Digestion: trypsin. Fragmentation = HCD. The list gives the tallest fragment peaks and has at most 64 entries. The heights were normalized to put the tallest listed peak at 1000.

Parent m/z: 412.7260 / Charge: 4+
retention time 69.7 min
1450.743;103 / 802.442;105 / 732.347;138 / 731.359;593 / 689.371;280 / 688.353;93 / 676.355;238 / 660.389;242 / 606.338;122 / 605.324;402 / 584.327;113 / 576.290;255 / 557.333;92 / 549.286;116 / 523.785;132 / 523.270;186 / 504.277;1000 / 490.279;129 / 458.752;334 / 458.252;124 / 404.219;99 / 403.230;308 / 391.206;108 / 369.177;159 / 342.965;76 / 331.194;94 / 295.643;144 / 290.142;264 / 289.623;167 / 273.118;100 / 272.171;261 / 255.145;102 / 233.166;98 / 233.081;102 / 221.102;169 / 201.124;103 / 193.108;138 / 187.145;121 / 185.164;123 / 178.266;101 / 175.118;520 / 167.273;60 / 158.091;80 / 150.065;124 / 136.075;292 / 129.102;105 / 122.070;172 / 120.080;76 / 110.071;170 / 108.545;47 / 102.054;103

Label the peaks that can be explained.
175.118,y1 +R
290.142,y2 +D
403.230,y3 +I
504.277,y4 +T
605.324,y10^2
201.124,b2 +LS
576.290,b5 +THH
689.371,b6 +I
802.442,b7 +L
458.752,b8^2 +N
523.270,b9^2 +E
158.091,y1-NH3
273.118,y2-NH3
102.054,Imm-E
110.071,Imm-H

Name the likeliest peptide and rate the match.
LSTHHILNEVTIDR, 0.99

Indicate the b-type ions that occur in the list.
b2, b5, b6, b7, b8 and b9.

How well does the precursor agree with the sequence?
Theory gives m/z 412.7258; the error is then +0.5 ppm.

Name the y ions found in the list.
y1, y2, y3, y4 and y10.

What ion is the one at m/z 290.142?
The identity of the m/z 290.142 peak is y2: the last 2 residues (DR), charge 1+.